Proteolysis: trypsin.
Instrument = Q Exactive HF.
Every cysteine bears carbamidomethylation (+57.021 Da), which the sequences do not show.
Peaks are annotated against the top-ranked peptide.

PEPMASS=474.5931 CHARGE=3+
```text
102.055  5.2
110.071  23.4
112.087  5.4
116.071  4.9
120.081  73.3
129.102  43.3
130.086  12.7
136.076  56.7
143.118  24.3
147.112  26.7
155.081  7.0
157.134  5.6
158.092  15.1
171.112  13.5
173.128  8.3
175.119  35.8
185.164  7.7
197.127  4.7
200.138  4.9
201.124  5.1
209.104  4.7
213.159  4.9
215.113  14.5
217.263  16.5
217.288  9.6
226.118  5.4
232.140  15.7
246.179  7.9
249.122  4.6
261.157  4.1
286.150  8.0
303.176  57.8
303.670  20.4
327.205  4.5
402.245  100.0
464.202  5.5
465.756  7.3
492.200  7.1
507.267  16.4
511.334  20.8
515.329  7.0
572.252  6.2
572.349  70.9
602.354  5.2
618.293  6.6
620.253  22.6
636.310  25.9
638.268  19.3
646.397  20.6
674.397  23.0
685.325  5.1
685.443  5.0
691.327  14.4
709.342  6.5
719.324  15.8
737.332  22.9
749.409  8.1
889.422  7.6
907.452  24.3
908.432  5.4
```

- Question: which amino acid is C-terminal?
  Arginine (R).

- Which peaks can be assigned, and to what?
  102.06 is a1+, 110.07 is immonium H, 112.09 is immonium R-NH3, 143.12 is int. LG-CO, 158.09 is y1-NH3+, 171.11 is int. LG, 175.12 is y1+, 185.16 is int. VL-CO, 209.10 is int. HA, 213.16 is int. VL, 215.11 is y2-NH3+, 232.14 is y2+, 286.15 is y3-NH3+, 303.18 is y3+, 327.21 is int. GVLG, 402.25 is y4+, 492.20 is b4-H2O+, 515.33 is y5+, 572.35 is y6+, 620.25 is b6-H2O+, 638.27 is b6+, 685.44 is y7+, 709.34 is a7+, 719.32 is b7-H2O+, 737.33 is b7+, 889.42 is b9-H2O+

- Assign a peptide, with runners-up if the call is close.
  * EGWHAGVLGIVAGR, 99%
Likely interfering peptide: IRLQYLEAFNR (3+, m/z 474.93): 507.27 is y4+, 511.33 is b4+, 636.31 is y5+, 674.40 is b5+